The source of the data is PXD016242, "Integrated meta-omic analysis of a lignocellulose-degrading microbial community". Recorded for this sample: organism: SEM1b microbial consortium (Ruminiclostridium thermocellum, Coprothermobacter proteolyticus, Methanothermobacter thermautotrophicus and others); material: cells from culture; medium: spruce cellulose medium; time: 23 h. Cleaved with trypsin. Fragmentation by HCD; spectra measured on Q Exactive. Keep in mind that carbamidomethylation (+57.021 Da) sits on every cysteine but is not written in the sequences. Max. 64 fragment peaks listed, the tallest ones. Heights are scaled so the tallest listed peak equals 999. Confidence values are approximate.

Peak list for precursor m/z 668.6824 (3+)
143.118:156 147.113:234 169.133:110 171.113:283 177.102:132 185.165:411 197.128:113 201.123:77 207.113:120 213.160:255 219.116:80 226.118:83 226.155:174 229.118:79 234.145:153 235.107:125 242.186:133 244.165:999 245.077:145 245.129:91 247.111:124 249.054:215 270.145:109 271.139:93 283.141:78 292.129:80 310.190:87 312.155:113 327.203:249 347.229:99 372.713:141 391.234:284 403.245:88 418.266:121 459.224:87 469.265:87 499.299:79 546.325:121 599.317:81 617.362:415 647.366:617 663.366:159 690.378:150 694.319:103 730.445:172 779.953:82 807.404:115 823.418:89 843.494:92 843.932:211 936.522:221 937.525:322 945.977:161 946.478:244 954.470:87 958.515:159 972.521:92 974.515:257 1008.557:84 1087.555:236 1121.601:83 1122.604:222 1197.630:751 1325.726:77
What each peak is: no ion series assigned
Suggested sequence: unknown